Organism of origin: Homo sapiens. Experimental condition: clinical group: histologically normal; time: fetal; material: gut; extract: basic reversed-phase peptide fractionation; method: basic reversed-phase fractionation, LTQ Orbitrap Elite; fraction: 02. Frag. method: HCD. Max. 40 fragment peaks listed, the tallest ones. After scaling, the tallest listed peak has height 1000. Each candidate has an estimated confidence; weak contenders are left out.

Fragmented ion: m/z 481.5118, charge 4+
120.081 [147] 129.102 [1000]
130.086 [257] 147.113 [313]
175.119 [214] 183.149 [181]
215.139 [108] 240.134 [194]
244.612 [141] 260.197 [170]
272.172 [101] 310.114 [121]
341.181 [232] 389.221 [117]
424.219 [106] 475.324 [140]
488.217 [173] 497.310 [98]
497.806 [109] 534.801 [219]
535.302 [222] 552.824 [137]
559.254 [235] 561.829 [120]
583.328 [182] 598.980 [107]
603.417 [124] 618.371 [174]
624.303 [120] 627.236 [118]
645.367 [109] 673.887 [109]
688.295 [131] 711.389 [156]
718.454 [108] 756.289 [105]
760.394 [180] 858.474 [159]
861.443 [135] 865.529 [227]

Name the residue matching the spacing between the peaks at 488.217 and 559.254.
The observed gap, 71.037, agrees with the residue mass of alanine (A), 71.037.

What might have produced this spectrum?
1) KPDM(ox)AEIEKFDKSKLK, 0.99

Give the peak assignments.
| m/z | ion |
|---|---|
| 120.081 | Imm-F |
| 129.102 | y1-H2O |
| 130.086 | y1-NH3 |
| 147.113 | y1 |
| 244.612 | b4++ |
| 260.197 | y2 |
| 341.181 | b3 |
| 424.219 | b4-CH4SO |
| 475.324 | y4 |
| 488.217 | b4 |
| 497.310 | y8++ |
| 552.824 | y9-H2O++ |
| 559.254 | b5 |
| 561.829 | y9++ |
| 598.980 | y15+++ |
| 603.417 | y5 |
| 618.371 | y10++ |
| 624.303 | b6-CH4SO |
| 673.887 | y11-H2O++ |
| 688.295 | b6 |

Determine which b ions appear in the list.
b3, b4, b5 and b6.

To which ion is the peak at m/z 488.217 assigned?
The peak at m/z 488.217 is the ion b4, which here means the first 4 residues (KPDM), charge 1+.

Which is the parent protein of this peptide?
Thymosin beta-4 (TMSB4X, P62328), residues 4 to 19.